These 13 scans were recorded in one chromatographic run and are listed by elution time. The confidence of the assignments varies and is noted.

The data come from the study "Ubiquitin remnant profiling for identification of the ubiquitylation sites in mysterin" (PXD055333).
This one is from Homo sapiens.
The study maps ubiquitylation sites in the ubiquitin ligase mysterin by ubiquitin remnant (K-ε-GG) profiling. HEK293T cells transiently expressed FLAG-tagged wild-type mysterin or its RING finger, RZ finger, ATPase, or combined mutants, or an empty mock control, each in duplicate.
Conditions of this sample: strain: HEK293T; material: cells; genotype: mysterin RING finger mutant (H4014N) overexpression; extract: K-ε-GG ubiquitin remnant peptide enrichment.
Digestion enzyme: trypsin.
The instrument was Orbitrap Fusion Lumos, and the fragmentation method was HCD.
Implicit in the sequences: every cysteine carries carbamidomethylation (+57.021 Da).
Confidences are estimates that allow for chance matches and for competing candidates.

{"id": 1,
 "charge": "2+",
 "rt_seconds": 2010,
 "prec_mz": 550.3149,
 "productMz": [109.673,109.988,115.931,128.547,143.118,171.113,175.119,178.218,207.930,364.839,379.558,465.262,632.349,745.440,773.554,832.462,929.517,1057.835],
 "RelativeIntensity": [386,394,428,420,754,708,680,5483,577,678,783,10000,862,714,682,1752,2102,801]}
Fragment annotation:
175.12 → y1 +R
632.35 → y4 +K(gg)SQ
832.46 → y6 +SL
929.52 → y7 +P
465.26 → y7++
171.11 → b2 +VA
143.12 → a2
Call: VAPSLK(gg)SQR, 99%
Modifications: a diglycine remnant of ubiquitin on K6
Formula: C46H82N16O15
Theoretical neutral mass: 1098.6146 Da
Bond coverage: 4 of 8

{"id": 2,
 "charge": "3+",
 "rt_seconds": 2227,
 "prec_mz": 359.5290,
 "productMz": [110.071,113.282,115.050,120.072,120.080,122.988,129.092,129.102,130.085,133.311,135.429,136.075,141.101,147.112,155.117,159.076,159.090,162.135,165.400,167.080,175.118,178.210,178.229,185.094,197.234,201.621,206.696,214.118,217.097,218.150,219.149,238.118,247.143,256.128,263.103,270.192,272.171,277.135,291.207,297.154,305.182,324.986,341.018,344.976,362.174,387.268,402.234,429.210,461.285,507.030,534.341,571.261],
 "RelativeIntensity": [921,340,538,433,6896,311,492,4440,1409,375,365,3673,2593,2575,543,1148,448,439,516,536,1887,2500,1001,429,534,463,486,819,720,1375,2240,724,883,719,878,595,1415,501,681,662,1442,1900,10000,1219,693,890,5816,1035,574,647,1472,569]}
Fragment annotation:
147.11 → y1 +K
218.15 → y2 +A
305.18 → y3 +S
402.23 → y4 +P
201.62 → y4++
247.14 → b2 +VF
362.17 → b3 +D
129.10 → y1-H2O
130.09 → y1-NH3
219.15 → a2
238.12 → int(PSA-H2O)
256.13 → int(PSA)
429.21 → int(DAK(gg))
120.08 → Imm-F
Call: VFDAK(gg)PSAK, 99%
Modifications: a diglycine remnant of ubiquitin on K5
Formula: C48H77N13O15
Theoretical neutral mass: 1075.5662 Da
Bond coverage: 6 of 8

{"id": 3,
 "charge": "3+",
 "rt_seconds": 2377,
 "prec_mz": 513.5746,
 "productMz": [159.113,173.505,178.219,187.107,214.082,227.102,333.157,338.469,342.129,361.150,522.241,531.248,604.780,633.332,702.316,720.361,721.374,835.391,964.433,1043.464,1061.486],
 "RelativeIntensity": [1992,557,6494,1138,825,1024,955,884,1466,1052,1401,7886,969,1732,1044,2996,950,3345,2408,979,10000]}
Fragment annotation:
633.33 → y4
720.36 → y5 +S
835.39 → y6 +D
964.43 → y7 +E
1061.49 → y8 +P
531.25 → y8++
604.78 → y9++ +F
187.11 → b2 +VS
522.24 → y8-H2O++
159.11 → a2
227.10 → int(PE)
342.13 → int(PED)
Call: VSGSFPEDSSK(gg)ER, 99%
Modifications: a diglycine remnant of ubiquitin on K11
Formula: C63H99N19O26
Theoretical neutral mass: 1537.7009 Da
Bond coverage: 7 of 12

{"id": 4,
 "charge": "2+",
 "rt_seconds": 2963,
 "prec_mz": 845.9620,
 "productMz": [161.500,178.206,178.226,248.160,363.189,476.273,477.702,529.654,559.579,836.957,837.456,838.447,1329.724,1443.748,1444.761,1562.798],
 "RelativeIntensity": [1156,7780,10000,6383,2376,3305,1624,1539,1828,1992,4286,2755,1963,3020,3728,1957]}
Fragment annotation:
248.16 → y2 +TK
363.19 → y3 +D
476.27 → y4 +L
1562.80 → y12
1443.75 → b11
1444.76 → y11-NH3
836.96 → prec-H2O++
837.46 → prec-NH3++
Call: KTQK(gg)CLQTLLDTK, 50%; else K(gg)TQKCLQTLLDTK, 40%
Positional isomers that this scan does not fully resolve.

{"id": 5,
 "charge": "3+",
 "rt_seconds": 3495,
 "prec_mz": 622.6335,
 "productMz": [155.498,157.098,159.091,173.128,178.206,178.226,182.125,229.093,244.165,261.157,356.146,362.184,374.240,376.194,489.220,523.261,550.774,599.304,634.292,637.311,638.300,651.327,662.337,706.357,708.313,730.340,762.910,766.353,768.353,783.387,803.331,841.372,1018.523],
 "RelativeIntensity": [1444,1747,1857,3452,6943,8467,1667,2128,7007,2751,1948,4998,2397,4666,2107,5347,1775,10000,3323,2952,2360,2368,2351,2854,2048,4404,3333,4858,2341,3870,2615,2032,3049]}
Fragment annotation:
244.17 → y2 +PK
599.30 → y5 +PEE
730.34 → y6 +M
550.77 → y8++ +K(gg)Q
362.18 → b3 +(pyro)-QLH
637.31 → b5 +FQ
766.35 → b6 +E
634.29 → b9++ +K(gg)QM
841.37 → y7-NH3
356.15 → int(PEE)
Call: (pyro)-QLHFQEK(gg)QMPEEPK, 90%
Modifications: cyclisation to pyroglutamate on the N-terminus and a diglycine remnant of ubiquitin on K7
Formula: C82H124N22O26S
Theoretical neutral mass: 1864.8778 Da
Bond coverage: 6 of 13

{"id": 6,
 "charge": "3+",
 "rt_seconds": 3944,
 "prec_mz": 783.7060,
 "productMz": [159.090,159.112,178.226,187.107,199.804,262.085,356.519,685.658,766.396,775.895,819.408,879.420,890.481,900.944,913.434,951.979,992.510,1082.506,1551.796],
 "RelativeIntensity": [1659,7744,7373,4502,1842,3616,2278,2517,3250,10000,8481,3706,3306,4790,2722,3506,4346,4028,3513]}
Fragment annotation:
766.40 → y6
913.43 → y7 +M(ox)
775.90 → y12++
819.41 → y13++ +S
900.94 → y14++ +Y
187.11 → b2 +SV
159.11 → a2
262.09 → int(TC)
Call: SVTCTYSPALNK(gg)M(ox)FCQLAK, 85%
Modifications: a diglycine remnant of ubiquitin on K12 and oxidation on M13
Formula: C100H161N27O32S3
Theoretical neutral mass: 2348.0963 Da
Bond coverage: 6 of 18

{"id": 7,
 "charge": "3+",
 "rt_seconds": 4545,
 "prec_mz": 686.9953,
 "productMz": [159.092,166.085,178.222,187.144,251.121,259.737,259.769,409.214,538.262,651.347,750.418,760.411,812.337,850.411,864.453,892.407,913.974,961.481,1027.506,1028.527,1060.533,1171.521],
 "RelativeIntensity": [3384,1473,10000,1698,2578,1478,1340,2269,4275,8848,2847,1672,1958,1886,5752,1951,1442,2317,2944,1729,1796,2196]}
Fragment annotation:
409.21 → y3 +FSR
538.26 → y4 +E
651.35 → y5 +L
750.42 → y6 +V
864.45 → y7 +N
1027.51 → y8 +Y
159.09 → Imm-W
Call: VM(ox)NK(gg)DQWYNVLEFSR, 90%
Modifications: oxidation on M2 and a diglycine remnant of ubiquitin on K4
Formula: C91H135N25O28S
Theoretical neutral mass: 2057.9629 Da
Bond coverage: 6 of 14

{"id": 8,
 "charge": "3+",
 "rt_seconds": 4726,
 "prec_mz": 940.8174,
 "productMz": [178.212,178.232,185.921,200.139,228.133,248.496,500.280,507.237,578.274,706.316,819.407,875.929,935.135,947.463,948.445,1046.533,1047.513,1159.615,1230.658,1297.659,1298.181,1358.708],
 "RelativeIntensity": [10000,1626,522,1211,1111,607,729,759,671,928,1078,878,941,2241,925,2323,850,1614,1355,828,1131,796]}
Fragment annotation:
706.32 → y6
819.41 → y7 +L
947.46 → y8 +Q
1046.53 → y9 +V
1159.62 → y10 +L
1230.66 → y11 +A
1358.71 → y12 +Q
228.13 → b2 +QV
200.14 → a2
935.14 → prec-NH3+++
Call: QVYVDKVEK(gg)MQQALVQLQAACEK, 45%; else QVYVDK(gg)VEKMQQALVQLQAACEK, 45%
Positional isomers that this scan does not fully resolve.

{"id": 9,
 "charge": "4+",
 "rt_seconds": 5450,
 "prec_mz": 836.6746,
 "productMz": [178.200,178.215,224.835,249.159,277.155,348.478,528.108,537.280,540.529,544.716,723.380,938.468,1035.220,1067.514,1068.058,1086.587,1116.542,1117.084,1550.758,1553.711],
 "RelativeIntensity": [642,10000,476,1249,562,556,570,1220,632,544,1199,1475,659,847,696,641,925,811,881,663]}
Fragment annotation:
537.28 → y5
723.38 → y7 +SV
938.47 → y9 +SQ
1550.76 → y14
Call: VSANSVYGFTGAQVGK(gg)LPCLEISQSVTGFGR, 60%

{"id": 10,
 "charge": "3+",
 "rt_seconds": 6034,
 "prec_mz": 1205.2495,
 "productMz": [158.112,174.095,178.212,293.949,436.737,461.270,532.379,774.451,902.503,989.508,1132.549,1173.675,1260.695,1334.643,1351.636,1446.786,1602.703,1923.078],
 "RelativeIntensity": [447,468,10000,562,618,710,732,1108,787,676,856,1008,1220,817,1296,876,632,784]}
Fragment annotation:
461.27 → y5
774.45 → y7 +AK(gg)
902.50 → y8 +Q
1173.68 → y11 +SAL
1260.70 → y12 +S
1446.79 → y13 +W
1351.64 → b12
Call: IPFSACLQAFSEPENVDDFWSSALQAK(gg)SAGVK, 60%

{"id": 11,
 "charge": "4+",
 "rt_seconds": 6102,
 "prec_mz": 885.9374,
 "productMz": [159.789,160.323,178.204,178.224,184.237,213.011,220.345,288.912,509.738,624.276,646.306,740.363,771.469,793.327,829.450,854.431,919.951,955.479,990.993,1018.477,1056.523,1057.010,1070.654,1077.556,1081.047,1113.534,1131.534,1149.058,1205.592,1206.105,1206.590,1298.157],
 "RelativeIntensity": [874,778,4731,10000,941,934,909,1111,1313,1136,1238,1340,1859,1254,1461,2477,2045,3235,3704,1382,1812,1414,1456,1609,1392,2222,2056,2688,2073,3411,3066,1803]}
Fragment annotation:
854.43 → y15++
919.95 → y16++ +M
955.48 → y17++ +A
990.99 → y18++ +A
1056.52 → y19++ +M
1113.53 → y20++ +N
1149.06 → y21++ +A
1205.59 → y22++ +L
1018.48 → b10
1131.53 → b11 +L
Call: ATSNICTAQALLANMAAMFAIYHGSHGLEHIAR, 90%
Modifications: only the fixed ones
Formula: C153H242N46O45S3
Theoretical neutral mass: 3539.7224 Da
Bond coverage: 9 of 32

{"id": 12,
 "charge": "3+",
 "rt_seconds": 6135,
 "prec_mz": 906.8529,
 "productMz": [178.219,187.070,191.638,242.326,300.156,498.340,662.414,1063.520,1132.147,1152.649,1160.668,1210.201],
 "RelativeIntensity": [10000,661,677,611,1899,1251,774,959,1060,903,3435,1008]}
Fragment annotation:
498.34 → y4
1132.15 → y19++
1160.67 → y20++ +G
1210.20 → y21++ +V
187.07 → b2 +GE
300.16 → b3 +L
Call: GELVGGLDIVK(gg)ELKENGELLPILR, 35%; else GELVGGLDIVKELK(gg)ENGELLPILR, 25%
Positional isomers that this scan does not fully resolve.

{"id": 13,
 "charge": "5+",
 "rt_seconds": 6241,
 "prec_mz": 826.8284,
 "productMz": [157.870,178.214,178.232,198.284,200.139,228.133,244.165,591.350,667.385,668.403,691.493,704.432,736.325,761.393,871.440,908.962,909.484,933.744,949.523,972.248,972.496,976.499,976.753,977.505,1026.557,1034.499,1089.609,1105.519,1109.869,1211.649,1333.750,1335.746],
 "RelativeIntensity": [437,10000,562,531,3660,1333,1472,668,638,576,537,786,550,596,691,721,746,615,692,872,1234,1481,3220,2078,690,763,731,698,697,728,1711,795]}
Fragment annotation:
244.17 → y2 +PK
591.35 → y5 +SFL
704.43 → y6 +L
1333.75 → y12
667.39 → y12++
228.13 → b2 +NL
1109.87 → b29+++
200.14 → a2
Call: NLGDVGEK(gg)ETETEVLLLEHDVPHQPFSQAVLSFLPK, 60%